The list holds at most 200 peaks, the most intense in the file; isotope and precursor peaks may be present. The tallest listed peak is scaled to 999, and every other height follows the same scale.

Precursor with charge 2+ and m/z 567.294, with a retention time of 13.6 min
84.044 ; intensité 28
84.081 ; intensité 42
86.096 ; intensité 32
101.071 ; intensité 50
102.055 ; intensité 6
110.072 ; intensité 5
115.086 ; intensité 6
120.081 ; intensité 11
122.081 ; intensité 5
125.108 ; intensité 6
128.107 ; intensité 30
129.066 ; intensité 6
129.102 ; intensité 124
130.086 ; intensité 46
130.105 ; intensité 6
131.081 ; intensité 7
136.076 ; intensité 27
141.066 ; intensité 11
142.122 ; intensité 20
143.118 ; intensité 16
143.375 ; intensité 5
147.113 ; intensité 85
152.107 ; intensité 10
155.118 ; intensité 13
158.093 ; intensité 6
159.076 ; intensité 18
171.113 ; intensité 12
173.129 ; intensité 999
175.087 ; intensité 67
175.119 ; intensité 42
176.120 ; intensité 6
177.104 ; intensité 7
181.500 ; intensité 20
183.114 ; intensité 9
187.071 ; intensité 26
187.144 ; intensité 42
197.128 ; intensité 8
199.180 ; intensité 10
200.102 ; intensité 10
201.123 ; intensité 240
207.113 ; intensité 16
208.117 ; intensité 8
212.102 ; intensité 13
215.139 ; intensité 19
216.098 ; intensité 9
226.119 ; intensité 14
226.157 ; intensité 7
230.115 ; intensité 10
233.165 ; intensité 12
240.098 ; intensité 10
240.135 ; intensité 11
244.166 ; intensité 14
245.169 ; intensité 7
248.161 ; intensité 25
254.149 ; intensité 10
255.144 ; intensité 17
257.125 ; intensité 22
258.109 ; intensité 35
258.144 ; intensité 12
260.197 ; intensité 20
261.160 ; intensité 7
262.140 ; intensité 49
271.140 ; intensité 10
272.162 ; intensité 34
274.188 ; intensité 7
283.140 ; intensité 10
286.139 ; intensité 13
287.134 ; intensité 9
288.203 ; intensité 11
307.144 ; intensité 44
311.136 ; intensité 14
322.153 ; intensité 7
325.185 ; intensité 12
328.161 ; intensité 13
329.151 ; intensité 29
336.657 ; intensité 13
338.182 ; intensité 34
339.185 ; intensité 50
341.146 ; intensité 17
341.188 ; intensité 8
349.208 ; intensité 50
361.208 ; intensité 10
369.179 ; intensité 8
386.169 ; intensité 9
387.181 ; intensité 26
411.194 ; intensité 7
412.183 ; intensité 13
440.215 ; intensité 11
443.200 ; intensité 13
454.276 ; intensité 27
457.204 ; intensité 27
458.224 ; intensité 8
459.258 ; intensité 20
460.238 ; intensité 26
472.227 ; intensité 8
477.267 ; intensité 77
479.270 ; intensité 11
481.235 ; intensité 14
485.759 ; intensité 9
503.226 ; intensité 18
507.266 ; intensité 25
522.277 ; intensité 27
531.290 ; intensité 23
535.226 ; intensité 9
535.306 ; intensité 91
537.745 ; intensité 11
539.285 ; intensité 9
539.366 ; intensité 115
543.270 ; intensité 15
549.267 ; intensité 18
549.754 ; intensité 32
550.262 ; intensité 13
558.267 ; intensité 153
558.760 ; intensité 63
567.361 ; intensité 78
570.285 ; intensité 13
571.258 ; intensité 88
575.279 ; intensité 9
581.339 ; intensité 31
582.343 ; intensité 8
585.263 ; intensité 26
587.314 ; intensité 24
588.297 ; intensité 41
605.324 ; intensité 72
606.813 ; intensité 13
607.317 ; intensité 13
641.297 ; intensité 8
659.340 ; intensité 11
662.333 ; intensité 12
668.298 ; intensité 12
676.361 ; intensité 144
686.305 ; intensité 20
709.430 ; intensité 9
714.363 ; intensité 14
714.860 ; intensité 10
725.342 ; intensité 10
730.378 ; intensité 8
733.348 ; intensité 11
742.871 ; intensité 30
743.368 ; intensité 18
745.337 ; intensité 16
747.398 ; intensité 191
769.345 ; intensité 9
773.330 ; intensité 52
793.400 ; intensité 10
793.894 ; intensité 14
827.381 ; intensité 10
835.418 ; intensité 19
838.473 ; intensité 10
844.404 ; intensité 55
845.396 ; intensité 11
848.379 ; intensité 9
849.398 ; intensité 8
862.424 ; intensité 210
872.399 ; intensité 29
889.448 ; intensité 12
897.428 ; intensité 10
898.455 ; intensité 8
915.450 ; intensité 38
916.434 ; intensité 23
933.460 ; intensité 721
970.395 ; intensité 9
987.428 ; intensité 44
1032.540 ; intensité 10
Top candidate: TVADAAQQTTK
Confidence: secure
Molecular formula: C46H80N14O19; Calculated mass: 1132.5724 Da; Explained intensity: 60%; Measured neutral mass: 1132.573 Da
Fragment matches: 84.044 (immonium Q-NH3) | 84.081 (immonium K-NH3) | 101.071 (immonium Q) | 129.102 (y1-H2O) | 130.086 (y1-NH3) | 130.105 (y1-H2O+i) | 143.118 (internal-VA-CO) | 147.113 (y1) | 159.076 (internal-AD-CO) | 171.113 (internal-VA) | 173.129 (a2) | 183.114 (b2-H2O) | 187.071 (internal-AD) | 200.102 (internal-AQ) | 201.123 (b2) | 212.102 (internal-QT-H2O) | 230.115 (internal-QT) | 244.166 (a3) | 248.161 (y2) | 254.149 (b3-H2O) | 257.125 (internal-QQ) | 258.109 (internal-ADA) | 271.140 (internal-AAQ) | 272.162 (b3) | 286.139 (internal-VAD) | 328.161 (internal-AQQ) | 349.208 (y3) | 369.179 (b4-H2O) | 386.169 (internal-DAAQ) | 440.215 (b5-H2O) | 458.224 (b5) | 459.258 (y4-H2O) | 460.238 (y4-NH3) | 477.267 (y4) | 587.314 (y5-H2O) | 588.297 (y5-NH3) | 605.324 (y5) | 659.340 (y6-NH3) | 676.361 (y6) | 730.378 (y7-NH3) | 747.398 (y7) | 845.396 (y8-NH3) | 862.424 (y8) | 915.450 (y9-H2O) | 916.434 (y9-NH3) | 933.460 (y9) | 1032.540 (y10)

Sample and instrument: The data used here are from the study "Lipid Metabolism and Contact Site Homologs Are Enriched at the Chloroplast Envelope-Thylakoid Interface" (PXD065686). The sample originates from Lathyrus oleraceus. The sample: material: chloroplast membrane fraction; extract: sucrose gradient membrane fraction, in-gel tryptic digest. Protein digestion was performed with trypsin. Instrument for these spectra: Orbitrap Eclipse.